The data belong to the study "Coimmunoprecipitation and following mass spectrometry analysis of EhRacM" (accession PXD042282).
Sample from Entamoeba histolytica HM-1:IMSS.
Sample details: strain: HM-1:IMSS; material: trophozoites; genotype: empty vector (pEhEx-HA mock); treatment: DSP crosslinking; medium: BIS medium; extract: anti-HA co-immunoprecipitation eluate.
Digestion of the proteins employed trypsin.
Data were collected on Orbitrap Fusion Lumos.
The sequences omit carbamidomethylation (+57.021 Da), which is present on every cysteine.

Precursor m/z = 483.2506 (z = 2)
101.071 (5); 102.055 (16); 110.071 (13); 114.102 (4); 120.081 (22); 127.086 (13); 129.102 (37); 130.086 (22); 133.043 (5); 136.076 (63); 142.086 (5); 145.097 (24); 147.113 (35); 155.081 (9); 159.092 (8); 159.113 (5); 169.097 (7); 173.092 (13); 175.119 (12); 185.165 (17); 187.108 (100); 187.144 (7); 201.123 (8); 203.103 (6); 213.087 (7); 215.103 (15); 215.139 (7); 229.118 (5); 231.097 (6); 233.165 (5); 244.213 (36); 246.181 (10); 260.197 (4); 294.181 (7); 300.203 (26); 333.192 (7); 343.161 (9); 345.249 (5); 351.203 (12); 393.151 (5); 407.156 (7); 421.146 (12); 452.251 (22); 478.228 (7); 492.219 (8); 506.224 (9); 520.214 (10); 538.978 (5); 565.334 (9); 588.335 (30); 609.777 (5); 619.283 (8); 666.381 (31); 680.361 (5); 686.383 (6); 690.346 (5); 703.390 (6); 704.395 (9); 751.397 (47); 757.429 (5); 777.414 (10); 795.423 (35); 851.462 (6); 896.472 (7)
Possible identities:
  DVYGADVVK - high
Modifications: none
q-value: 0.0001
From protein: Villin, putative (EHI_007480, C4LYC0)
Protein positions: 399-407
Species: Entamoeba histolytica
Precursor neutral mass: 964.487 Da
Assignments: 129.102 is y(1)-H2O, 130.086 is y(1)-NH3, 136.076 is immonium Y, 147.113 is y(1), 187.108 is a(2), 215.103 is b(2), 246.181 is y(2), 343.161 is int GADV, 345.249 is y(3), 407.156 is int YGAD, 478.228 is a(5), 506.224 is b(5), 588.335 is y(6), 751.397 is y(7)